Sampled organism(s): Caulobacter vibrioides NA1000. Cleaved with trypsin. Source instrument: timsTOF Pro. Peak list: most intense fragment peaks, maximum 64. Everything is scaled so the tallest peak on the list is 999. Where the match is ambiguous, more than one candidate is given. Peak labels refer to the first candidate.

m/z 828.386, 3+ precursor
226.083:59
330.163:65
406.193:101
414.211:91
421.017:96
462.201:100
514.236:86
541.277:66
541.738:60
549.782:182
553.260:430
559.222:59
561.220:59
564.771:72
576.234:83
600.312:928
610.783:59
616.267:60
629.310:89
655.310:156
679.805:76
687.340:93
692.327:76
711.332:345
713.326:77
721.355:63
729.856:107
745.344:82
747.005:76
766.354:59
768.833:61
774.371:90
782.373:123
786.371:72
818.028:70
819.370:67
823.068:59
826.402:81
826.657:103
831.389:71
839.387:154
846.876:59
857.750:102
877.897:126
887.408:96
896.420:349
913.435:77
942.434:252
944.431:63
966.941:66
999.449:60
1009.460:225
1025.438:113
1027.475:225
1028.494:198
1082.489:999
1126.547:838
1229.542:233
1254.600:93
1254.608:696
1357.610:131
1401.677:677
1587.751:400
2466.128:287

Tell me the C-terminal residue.
Lysine, i.e. K.

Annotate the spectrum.
406.193 -> y4, 553.260 -> y5, 711.332 -> y7, 782.373 -> y8, 839.387 -> y9, 896.420 -> y10, 1025.438 -> y11, 1082.489 -> y12, 541.738 -> y12++, 1229.542 -> y13, 1357.610 -> y14, 942.434 -> y19++, 999.449 -> y20++, 600.312 -> b5, 826.402 -> b7, 913.435 -> b8, 1027.475 -> b9, 514.236 -> b9++, 1126.547 -> b10, 1254.608 -> b11, 1401.677 -> b12, 729.856 -> b13++, 1587.751 -> b14, 1009.460 -> b9-H2O, 692.327 -> b12-H2O++, 877.897 -> b17-H2O++, 462.201 -> QFGE internal, 655.310 -> PESNVQ internal

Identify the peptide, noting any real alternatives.
RSELNPESNVQFGEGGAGTFSDGK
Reliability: 0.99

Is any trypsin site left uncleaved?
Number missed: 1, directly after R1.

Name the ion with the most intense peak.
That's y12 at m/z 1082.489, in other words the last 12 residues (GEGGAGTFSDGK), charge 1+.